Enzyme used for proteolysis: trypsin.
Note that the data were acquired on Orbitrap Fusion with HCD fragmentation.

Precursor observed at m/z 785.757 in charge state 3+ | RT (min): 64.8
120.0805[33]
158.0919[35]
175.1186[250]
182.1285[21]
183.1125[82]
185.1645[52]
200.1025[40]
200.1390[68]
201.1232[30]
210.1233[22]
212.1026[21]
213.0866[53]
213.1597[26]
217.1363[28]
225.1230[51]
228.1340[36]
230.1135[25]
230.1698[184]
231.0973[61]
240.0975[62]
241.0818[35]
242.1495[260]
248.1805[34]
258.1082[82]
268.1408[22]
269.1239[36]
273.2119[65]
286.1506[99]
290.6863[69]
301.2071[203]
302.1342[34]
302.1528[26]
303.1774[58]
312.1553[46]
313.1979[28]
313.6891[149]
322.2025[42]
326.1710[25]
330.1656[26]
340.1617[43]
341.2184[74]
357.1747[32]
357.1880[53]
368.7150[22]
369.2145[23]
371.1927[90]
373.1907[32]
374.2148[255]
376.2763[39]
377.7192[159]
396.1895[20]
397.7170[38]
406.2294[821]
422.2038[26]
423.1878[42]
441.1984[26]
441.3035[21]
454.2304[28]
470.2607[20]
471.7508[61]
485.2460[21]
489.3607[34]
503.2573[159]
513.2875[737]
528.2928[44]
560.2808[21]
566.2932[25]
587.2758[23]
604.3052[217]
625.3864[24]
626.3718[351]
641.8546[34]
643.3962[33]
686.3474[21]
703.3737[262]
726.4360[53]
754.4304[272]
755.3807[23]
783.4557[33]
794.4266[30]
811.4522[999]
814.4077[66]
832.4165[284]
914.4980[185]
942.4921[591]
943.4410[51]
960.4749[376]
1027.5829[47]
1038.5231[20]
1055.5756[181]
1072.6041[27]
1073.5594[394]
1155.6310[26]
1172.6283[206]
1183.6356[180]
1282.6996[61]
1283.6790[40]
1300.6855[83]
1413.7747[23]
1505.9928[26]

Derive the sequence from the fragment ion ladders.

The 3+ precursor ion, m/z 785.757, has neutral mass 2354.249 Da.

y ladder, read from the C-terminal end, beginning with water plus a proton (19.018):
y1 175.1186: +156.1008 = R
y2 303.1774: +128.0588 = Q
y3 374.2148: +71.0374 = A
y4 503.2573: +129.0425 = E
y5 604.3052: +101.0479 = T
y6 703.3737: +99.0685 = V
y7 832.4165: +129.0428 = E
y8 960.4749: +128.0584 = Q
y9 1073.5594: +113.0845 = L/I
y10 1172.6283: +99.0689 = V
y11 1300.6855: +128.0572 = Q
y12 1413.7747: +113.0892 = L/I
From the last y ion to the whole peptide (MH+): 941.48 = a gap that this step does not resolve

In the b series, reading runs from the N-terminus and begins at a proton (1.007):
b1 301.2071: +300.1998 = A with the terminal +229.16
b3 513.2875: +212.0804 = a gap (could be D + P, in either order)
b4 626.3718: +113.0843 = L/I
b5 754.4304: +128.0586 = Q
b6 811.4522: +57.0218 = G
b7 942.4921: +131.0399 = M
b8 1055.5756: +113.0835 = L/I
b9 1183.6356: +128.0600 = Q
b10 1282.6996: +99.0640 = V

So far the sequence reads [+229.1629]-A<gap 212.0804>LQGMLQVLQEVTEAQR, with masses in place of the unread parts. L is written for L/I.

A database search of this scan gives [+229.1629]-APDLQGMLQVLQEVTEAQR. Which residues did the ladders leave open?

Gap 212.0804 -> PD (212.080)
Its calculated mass is 2354.247 Da, and the precursor gives 2354.249.

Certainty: 0.99
Assigned peaks: 158.0919 [y1-NH3], 175.1186 [y1], 183.1125 [internal VT-H2O], 185.1645 [internal VL-CO], 200.1025 [internal AQ], 200.1390 [internal QV-CO], 201.1232 [internal VT], 213.0866 [internal PD], 213.1597 [internal VL], 228.1340 [internal QV], 230.1135 [internal QE-CO], 230.1698 [tag ion], 231.0973 [internal TE], 240.0975 [internal QE-H2O], 242.1495 [internal LQ], 258.1082 [internal QE], 273.2119 [a1], 286.1506 [y2-NH3], 301.2071 [b1], 302.1342 [internal TEA], 302.1528 [internal GML], 303.1774 [y2], 312.1553 [internal EVT-H2O], 326.1710 [internal PDL], 330.1656 [internal EVT], 341.2184 [internal LQV], 357.1747 [internal DLQ], 357.1880 [y3-NH3], 371.1927 [internal LQE], 373.1907 [internal MLQ], 374.2148 [y3], 454.2304 [internal PDLQ], 470.2607 [internal VLQE], 485.2460 [y4-H2O], 503.2573 [y4], 513.2875 [b3], 587.2758 [y5-NH3], 604.3052 [y5], 626.3718 [b4], 686.3474 [y6-NH3], 703.3737 [y6], 726.4360 [a5], 754.4304 [b5], 783.4557 [a6], 794.4266 [b6-NH3], 811.4522 [b6], 814.4077 [y7-H2O], 832.4165 [y7], 914.4980 [a7], 942.4921 [b7], 943.4410 [y8-NH3], 960.4749 [y8], 1027.5829 [a8], 1055.5756 [b8], 1073.5594 [y9], 1172.6283 [y10], 1183.6356 [b9], 1282.6996 [b10], 1300.6855 [y11], 1413.7747 [y12]